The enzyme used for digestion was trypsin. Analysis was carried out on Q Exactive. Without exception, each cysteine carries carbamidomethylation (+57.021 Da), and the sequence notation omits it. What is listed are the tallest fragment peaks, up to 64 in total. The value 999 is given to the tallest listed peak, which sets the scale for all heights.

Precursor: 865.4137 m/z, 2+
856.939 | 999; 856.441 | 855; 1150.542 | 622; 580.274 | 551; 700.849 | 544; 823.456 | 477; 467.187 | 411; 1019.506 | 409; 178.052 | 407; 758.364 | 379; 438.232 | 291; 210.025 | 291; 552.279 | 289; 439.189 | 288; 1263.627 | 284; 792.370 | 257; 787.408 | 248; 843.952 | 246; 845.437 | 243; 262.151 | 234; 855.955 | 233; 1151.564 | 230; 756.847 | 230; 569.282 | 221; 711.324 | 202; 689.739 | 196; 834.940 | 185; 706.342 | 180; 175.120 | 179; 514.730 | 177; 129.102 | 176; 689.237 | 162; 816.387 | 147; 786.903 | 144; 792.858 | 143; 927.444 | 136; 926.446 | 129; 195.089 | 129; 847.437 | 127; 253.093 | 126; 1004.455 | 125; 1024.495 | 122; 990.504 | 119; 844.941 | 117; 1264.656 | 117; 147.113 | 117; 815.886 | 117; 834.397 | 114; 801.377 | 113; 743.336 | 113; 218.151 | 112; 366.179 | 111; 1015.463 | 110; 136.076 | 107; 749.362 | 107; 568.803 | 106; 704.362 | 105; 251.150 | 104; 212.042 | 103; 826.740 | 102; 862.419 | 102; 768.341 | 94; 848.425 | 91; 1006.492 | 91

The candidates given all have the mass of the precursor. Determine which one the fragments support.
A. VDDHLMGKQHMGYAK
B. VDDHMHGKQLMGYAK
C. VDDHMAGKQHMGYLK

VDDHLMGKQHMGYAK (A). Matched b and y ions per candidate: 19 for A, 11 for B and 7 for C.

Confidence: 0.99
Fragment annotation:
* 1150.542 = y10
* 580.274 = b5
* 700.849 = y12(2+)
* 467.187 = b4
* 1019.506 = y9
* 758.364 = y13(2+)
* 438.232 = y4
* 552.279 = a5
* 1263.627 = y11
* 792.370 = b14(2+)
* 756.847 = b13(2+)
* 569.282 = y5
* 711.324 = b6
* 706.342 = y6
* 129.102 = y1-18
* 816.387 = y14(2+)+i
* 1024.495 = b9
* 147.113 = y1
* 815.886 = y14(2+)
* 834.397 = y7
* 218.151 = y2
* 366.179 = DHL internal
* 136.076 = imm(Y)
* 749.362 = y13-18(2+)
* 768.341 = b7
* 1006.492 = b9-18